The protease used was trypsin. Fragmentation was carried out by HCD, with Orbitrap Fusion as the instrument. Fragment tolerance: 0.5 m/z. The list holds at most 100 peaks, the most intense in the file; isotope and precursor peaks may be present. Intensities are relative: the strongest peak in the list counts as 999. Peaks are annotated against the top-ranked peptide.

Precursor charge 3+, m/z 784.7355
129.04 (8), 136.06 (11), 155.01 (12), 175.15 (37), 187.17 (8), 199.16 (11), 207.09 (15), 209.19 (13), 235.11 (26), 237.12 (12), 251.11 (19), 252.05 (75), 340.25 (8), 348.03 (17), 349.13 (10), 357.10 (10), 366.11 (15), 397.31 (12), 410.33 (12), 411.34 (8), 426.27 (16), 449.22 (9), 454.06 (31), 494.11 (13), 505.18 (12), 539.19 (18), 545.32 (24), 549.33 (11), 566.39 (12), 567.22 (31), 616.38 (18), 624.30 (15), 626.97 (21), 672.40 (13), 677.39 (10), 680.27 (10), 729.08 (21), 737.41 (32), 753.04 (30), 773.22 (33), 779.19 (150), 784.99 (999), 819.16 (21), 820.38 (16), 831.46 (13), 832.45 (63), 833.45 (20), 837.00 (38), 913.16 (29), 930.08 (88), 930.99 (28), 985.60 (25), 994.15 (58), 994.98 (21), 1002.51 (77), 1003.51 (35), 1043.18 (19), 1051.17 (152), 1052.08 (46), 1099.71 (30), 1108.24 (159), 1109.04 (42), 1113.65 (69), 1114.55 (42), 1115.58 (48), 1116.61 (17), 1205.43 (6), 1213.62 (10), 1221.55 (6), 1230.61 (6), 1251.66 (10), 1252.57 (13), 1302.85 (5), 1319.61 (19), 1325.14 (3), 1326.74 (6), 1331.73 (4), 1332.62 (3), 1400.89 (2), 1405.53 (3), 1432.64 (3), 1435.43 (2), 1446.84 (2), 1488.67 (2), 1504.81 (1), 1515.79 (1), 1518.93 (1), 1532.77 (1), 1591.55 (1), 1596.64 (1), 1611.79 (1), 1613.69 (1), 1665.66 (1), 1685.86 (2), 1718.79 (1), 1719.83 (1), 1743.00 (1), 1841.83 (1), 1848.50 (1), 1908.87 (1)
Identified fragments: 175.15 is y1 | 235.11 is b2-NH3 | 252.05 is b2 | 348.03 is b3-H2O | 366.11 is b3 | 494.11 is b4 | 505.18 is b9^2 | 566.39 is y10^2 | 672.40 is y12^2 | 680.27 is b6 | 729.08 is y13^2 | 837.00 is y15^2 | 930.08 is y17^2 | 994.15 is y18^2 | 1002.51 is b19-H2O^2 | 1051.17 is y19^2 | 1108.24 is y20^2 | 1213.62 is y11-NH3 | 1221.55 is b11 | 1230.61 is y11 | 1326.74 is y12-NH3
Candidates, best first: {"HNNQGESELIVGNLTLNMGRR": 0.99}
Mods: none
Elemental formula: C96H162N34O33S
Calculated mass: 2351.1764 Da
Mass error: +3.5 ppm
Bonds covered: 10 of 20
Neutral mass: 2351.185 Da
Stretches of unproven order: G5-E6, S7-E8, G12-R20